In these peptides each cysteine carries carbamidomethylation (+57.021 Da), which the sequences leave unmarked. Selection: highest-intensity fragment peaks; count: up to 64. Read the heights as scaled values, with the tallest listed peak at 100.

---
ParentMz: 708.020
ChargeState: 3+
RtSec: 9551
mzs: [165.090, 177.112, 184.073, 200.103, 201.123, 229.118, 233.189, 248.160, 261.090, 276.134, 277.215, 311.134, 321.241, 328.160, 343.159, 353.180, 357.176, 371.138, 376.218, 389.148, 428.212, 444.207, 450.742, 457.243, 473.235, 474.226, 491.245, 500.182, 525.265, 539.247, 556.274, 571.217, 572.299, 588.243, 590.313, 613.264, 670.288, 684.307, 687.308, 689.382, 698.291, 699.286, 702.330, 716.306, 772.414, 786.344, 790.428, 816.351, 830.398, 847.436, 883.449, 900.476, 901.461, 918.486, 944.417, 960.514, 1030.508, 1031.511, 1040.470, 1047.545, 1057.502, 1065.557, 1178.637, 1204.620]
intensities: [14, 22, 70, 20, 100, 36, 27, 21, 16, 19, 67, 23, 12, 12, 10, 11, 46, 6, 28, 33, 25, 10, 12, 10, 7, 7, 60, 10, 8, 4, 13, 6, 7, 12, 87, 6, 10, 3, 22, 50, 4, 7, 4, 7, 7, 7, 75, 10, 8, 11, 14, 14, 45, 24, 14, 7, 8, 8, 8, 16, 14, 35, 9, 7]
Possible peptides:
- DLQAQMEQLFQTVVDQTK - very strong, 99%
Modifications: none | Molecular formula: C91H148N24O32S | Theoretical neutral mass: 2121.0412 Da | Backbone bonds with an ion: 15 of 17 | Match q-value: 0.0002 | Organism: Salmo salar | Neutral mass: 2121.038 Da | Cleavage: one end was not made by the enzyme
What each peak is: 248.16 -> y2; 376.22 -> y3; 491.25 -> y4; 590.31 -> y5; 689.38 -> y6; 790.43 -> y7; 918.49 -> y8; 1065.56 -> y9; 1178.64 -> y10; 883.45 -> y15^2+; 229.12 -> b2; 357.18 -> b3; 428.21 -> b4; 556.27 -> b5; 687.31 -> b6; 816.35 -> b7; 944.42 -> b8; 1057.50 -> b9; 473.24 -> y4-18; 572.30 -> y5-18; 772.41 -> y7-18; 900.48 -> y8-18; 901.46 -> y8-17; 450.74 -> y8-18^2+; 1047.55 -> y9-18; 539.25 -> b5-17; 670.29 -> b6-17; 1040.47 -> b9-17; 201.12 -> a2; 200.10 -> internal-QA; 261.09 -> internal-ME; 276.13 -> internal-FQ; 328.16 -> internal-QAQ; 343.16 -> internal-VDQ; 371.14 -> internal-QME-18; 389.15 -> internal-QME; 444.21 -> internal-VDQT

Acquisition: The origin of the sample is Salmo salar. Recorded for this sample: material: blood plasma. Digestion of the proteins employed trypsin. Run on Q Exactive.